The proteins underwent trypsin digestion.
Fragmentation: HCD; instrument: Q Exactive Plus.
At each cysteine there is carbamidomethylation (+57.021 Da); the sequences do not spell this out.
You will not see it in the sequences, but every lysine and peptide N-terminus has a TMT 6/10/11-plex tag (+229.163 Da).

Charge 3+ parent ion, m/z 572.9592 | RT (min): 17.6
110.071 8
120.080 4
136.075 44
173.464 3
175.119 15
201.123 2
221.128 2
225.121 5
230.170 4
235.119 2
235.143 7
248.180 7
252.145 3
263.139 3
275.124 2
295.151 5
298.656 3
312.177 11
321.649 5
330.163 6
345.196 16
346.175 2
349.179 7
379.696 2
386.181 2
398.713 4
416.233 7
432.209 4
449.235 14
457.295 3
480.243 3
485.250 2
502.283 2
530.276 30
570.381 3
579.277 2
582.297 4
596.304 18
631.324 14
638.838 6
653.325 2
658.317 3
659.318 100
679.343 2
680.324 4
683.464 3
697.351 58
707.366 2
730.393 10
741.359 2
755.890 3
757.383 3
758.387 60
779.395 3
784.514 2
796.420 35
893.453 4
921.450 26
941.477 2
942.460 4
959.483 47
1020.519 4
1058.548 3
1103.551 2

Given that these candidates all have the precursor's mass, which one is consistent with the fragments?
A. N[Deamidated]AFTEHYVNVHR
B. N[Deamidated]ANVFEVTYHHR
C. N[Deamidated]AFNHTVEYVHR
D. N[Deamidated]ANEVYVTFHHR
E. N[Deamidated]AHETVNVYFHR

It's D: N[Deamidated]ANEVYVTFHHR.

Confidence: near certain, 99%
Peak identities: imm(H) (110.071); imm(F) (120.080); imm(Y) (136.075); y1 (175.119); int(VT) (201.123); y3++ (225.121); intact tag (230.170); int(VY-CO) (235.143); int(VY) (263.139); int(HH) (275.124); y2-NH3 (295.151); y4++ (298.656); y2 (312.177); b1 (345.196); y5++ (349.179); int(TFH) (386.181); y6++ (398.713); b2 (416.233); y3-NH3 (432.209); y3 (449.235); y7++ (480.243); int(VTFH) (485.250); a3 (502.283); b3 (530.276); y4-NH3 (579.277); y4 (596.304); a4 (631.324); b4 (659.318); y5-H2O (679.343); y5-NH3 (680.324); y5 (697.351); a5 (730.393); b5-NH3 (741.359); b5 (758.387); y6-NH3 (779.395); y6 (796.420); a6 (893.453); b6 (921.450); y7-H2O (941.477); y7-NH3 (942.460); y7 (959.483); b7 (1020.519); y8 (1058.548); b8-H2O (1103.551)